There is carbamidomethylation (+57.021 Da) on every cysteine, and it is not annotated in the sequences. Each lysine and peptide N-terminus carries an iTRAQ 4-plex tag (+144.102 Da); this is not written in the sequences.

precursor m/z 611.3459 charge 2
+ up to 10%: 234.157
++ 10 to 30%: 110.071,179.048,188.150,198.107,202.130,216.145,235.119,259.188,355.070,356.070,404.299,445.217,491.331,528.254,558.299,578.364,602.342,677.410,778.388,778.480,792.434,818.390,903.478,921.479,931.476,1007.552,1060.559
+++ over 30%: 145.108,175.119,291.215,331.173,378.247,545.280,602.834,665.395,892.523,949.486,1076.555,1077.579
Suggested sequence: REDSWLK (confidence 0.98)
Taxon: Mus musculus | Measured neutral mass: 1220.677 Da | Termini: one end was not made by the enzyme | Order not fixed by the main ion series: S4-W5
Peak identities: 291.215 (y1), 602.834 (prec-NH3^2), 145.108 (cleaved tag), 545.280 (b3), 677.410 (y4), 404.299 (y2), 903.478 (a6), 921.479 (y6), 602.342 (prec-H2O^2), 931.476 (b6), 818.390 (b5), 528.254 (b3-NH3), 792.434 (y5)

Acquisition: Species: Mus musculus. The sample: material: sperm; itraq mix: Cmtm4 knockout and wild type. Proteolysis: trypsin. Spectra from Q Exactive.